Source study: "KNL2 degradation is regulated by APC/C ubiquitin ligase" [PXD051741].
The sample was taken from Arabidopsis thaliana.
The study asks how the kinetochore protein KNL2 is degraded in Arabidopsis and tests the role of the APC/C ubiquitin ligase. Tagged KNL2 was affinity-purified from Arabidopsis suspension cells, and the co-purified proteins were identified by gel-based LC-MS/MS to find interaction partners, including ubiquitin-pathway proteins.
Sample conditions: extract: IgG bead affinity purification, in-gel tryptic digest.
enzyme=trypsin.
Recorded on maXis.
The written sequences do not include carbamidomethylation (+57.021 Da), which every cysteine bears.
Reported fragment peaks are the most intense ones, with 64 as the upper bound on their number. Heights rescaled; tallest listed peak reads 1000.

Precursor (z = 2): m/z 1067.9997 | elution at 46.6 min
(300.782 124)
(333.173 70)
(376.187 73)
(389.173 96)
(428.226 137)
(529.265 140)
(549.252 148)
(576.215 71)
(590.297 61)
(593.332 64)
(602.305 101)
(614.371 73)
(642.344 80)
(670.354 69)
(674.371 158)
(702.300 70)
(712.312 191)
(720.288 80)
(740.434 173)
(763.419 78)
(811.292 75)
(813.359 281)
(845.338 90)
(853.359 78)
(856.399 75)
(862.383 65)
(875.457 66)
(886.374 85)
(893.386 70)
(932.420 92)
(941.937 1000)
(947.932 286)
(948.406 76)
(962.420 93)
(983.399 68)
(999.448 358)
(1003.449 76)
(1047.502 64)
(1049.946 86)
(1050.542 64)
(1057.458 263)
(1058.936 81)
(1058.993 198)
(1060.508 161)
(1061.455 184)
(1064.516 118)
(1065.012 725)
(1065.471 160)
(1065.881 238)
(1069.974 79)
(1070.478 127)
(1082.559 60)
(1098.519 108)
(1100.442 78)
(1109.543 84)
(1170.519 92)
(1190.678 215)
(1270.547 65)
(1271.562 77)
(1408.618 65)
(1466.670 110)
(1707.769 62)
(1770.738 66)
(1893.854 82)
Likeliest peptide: IQWLEGNQLAEADEFEDK
Match confidence: moderate, 80%
Fragment matches:
- b3, 428.226
- b5, 670.354
- y7, 853.359
- prec-H2O^2, 1058.993
- b9, 1082.559
- y12, 1408.618
- y15, 1707.769
- y16, 1893.854